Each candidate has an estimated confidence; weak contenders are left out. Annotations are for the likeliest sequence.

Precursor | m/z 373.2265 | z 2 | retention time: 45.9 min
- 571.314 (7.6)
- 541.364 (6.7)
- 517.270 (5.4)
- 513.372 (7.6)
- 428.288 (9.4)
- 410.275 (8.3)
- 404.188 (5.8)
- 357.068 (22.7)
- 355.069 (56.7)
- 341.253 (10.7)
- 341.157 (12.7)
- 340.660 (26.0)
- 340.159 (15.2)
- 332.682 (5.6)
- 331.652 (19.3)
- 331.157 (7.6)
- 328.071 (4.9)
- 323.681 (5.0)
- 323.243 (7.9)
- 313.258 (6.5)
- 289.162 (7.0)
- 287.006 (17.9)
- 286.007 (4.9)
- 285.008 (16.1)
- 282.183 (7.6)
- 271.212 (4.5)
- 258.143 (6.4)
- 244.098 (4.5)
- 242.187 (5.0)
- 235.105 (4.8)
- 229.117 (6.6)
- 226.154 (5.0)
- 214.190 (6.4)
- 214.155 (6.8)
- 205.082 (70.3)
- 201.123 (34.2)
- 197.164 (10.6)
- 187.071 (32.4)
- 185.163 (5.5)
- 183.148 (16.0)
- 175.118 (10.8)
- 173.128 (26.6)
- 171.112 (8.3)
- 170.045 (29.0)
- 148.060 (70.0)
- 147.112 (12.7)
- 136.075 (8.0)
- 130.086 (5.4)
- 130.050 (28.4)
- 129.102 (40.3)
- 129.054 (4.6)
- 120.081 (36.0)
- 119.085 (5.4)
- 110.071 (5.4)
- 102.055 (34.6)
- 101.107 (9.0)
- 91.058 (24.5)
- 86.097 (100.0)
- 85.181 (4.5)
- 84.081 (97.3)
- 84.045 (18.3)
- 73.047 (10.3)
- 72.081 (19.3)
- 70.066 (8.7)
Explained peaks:
| m/z | ion |
|---|---|
| 148.060 | y1+ +E |
| 205.082 | y2+ +G |
| 242.187 | b2+ +KL |
| 341.253 | b3+ +V |
| 428.288 | b4+ +S |
| 541.364 | b5+ +I |
| 130.050 | y1-H2O+ |
| 187.071 | y2-H2O+ |
| 323.243 | b3-H2O+ |
| 410.275 | b4-H2O+ |
| 101.107 | a1+ |
| 214.190 | a2+ |
| 313.258 | a3+ |
| 513.372 | a5+ |
| 258.143 | int SIG |
| 72.081 | Imm-V |
| 84.045 | Imm-E-H2O |
| 84.081 | Imm-K-NH3 |
| 86.097 | Imm-L/I |
| 102.055 | Imm-E |
Peptide: KLVSIGE [more likely than not, 75%]; or KIVSLGE [less likely, 25%]
These differ only by I and L, which have the same mass.
Measured neutral mass: 744.438 Da

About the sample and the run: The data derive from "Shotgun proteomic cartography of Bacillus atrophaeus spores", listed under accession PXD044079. The sample was taken from Bacillus atrophaeus ATCC 9372. Experimental condition: strain: ATCC 9372; material: spores; extract: SDS-PAGE single band, trypsin digest. Digestion protease: trypsin. Instrument | Q Exactive HF.